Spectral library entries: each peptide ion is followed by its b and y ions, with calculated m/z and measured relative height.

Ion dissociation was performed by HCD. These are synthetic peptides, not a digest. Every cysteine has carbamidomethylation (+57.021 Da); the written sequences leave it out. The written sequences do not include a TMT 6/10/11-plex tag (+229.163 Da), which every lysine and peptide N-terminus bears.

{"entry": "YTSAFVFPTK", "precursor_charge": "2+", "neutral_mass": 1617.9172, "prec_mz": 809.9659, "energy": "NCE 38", "peak_list": [
  {"mz": 376.28, "intensity": 420, "ion": "y1+"},
  {"mz": 393.23, "intensity": 380, "ion": "b1+"},
  {"mz": 477.32, "intensity": 80, "ion": "y2+"},
  {"mz": 494.28, "intensity": 190, "ion": "b2+"},
  {"mz": 574.38, "intensity": 999, "ion": "y3+"},
  {"mz": 581.31, "intensity": 230, "ion": "b3+"},
  {"mz": 652.35, "intensity": 390, "ion": "b4+"},
  {"mz": 721.44, "intensity": 400, "ion": "y4+"},
  {"mz": 799.42, "intensity": 529, "ion": "b5+"},
  {"mz": 820.51, "intensity": 90, "ion": "y5+"},
  {"mz": 898.49, "intensity": 330, "ion": "b6+"},
  {"mz": 967.58, "intensity": 60, "ion": "y6+"},
  {"mz": 1038.62, "intensity": 30, "ion": "y7+"},
  {"mz": 1045.56, "intensity": 150, "ion": "b7+"},
  {"mz": 1125.65, "intensity": 30, "ion": "y8+"},
  {"mz": 1226.70, "intensity": 30, "ion": "y9+"}
]}

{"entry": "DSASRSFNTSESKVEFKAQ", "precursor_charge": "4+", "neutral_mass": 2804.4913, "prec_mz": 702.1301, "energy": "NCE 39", "peak_list": [
  {"mz": 147.08, "intensity": 333, "ion": "y1+"},
  {"mz": 218.11, "intensity": 150, "ion": "y2+"},
  {"mz": 345.20, "intensity": 999, "ion": "b1+"},
  {"mz": 361.72, "intensity": 21, "ion": "y4++"},
  {"mz": 373.70, "intensity": 687, "ion": "b5++"},
  {"mz": 417.22, "intensity": 118, "ion": "b6++"},
  {"mz": 432.23, "intensity": 333, "ion": "b2+"},
  {"mz": 490.75, "intensity": 64, "ion": "b7++"},
  {"mz": 503.27, "intensity": 516, "ion": "b3+"},
  {"mz": 547.78, "intensity": 150, "ion": "b8++"},
  {"mz": 575.37, "intensity": 365, "ion": "y3+"},
  {"mz": 590.30, "intensity": 301, "ion": "b4+"},
  {"mz": 598.30, "intensity": 54, "ion": "b9++"},
  {"mz": 619.32, "intensity": 183, "ion": "b13+++"},
  {"mz": 641.81, "intensity": 75, "ion": "b10++"},
  {"mz": 652.35, "intensity": 118, "ion": "b14+++"},
  {"mz": 654.41, "intensity": 75, "ion": "y7++"},
  {"mz": 695.36, "intensity": 322, "ion": "b15+++"},
  {"mz": 706.34, "intensity": 236, "ion": "b11++"},
  {"mz": 722.44, "intensity": 451, "ion": "y4+"},
  {"mz": 739.41, "intensity": 21, "ion": "y15+++"},
  {"mz": 744.38, "intensity": 97, "ion": "b16+++"},
  {"mz": 746.40, "intensity": 32, "ion": "b5+"},
  {"mz": 749.85, "intensity": 86, "ion": "b12++"},
  {"mz": 762.45, "intensity": 150, "ion": "y9++"},
  {"mz": 792.10, "intensity": 32, "ion": "y17+++"},
  {"mz": 805.96, "intensity": 193, "ion": "y10++"},
  {"mz": 821.11, "intensity": 258, "ion": "y18+++"},
  {"mz": 851.48, "intensity": 365, "ion": "y5+"},
  {"mz": 856.49, "intensity": 172, "ion": "y11++"},
  {"mz": 863.47, "intensity": 54, "ion": "b17+++"},
  {"mz": 913.51, "intensity": 129, "ion": "y12++"},
  {"mz": 928.48, "intensity": 64, "ion": "b13++"},
  {"mz": 950.55, "intensity": 215, "ion": "y6+"},
  {"mz": 980.50, "intensity": 32, "ion": "b7+"},
  {"mz": 987.04, "intensity": 54, "ion": "y13++"},
  {"mz": 1030.56, "intensity": 86, "ion": "y14++"},
  {"mz": 1042.54, "intensity": 54, "ion": "b15++"},
  {"mz": 1152.12, "intensity": 32, "ion": "y16++"}
]}

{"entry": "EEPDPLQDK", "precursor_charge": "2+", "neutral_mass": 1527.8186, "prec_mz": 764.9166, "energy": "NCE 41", "peak_list": [
  {"mz": 359.21, "intensity": 500, "ion": "b1+"},
  {"mz": 376.28, "intensity": 699, "ion": "y1+"},
  {"mz": 415.25, "intensity": 20, "ion": "y5++"},
  {"mz": 488.26, "intensity": 639, "ion": "b2+"},
  {"mz": 491.30, "intensity": 200, "ion": "y2+"},
  {"mz": 585.31, "intensity": 60, "ion": "b3+"},
  {"mz": 619.36, "intensity": 220, "ion": "y3+"},
  {"mz": 700.34, "intensity": 999, "ion": "b4+"},
  {"mz": 732.45, "intensity": 60, "ion": "y4+"},
  {"mz": 797.39, "intensity": 30, "ion": "b5+"},
  {"mz": 829.50, "intensity": 849, "ion": "y5+"},
  {"mz": 910.47, "intensity": 50, "ion": "b6+"},
  {"mz": 944.53, "intensity": 30, "ion": "y6+"},
  {"mz": 1038.53, "intensity": 30, "ion": "b7+"},
  {"mz": 1041.58, "intensity": 150, "ion": "y7+"},
  {"mz": 1153.56, "intensity": 80, "ion": "b8+"},
  {"mz": 1170.62, "intensity": 30, "ion": "y8+"}
]}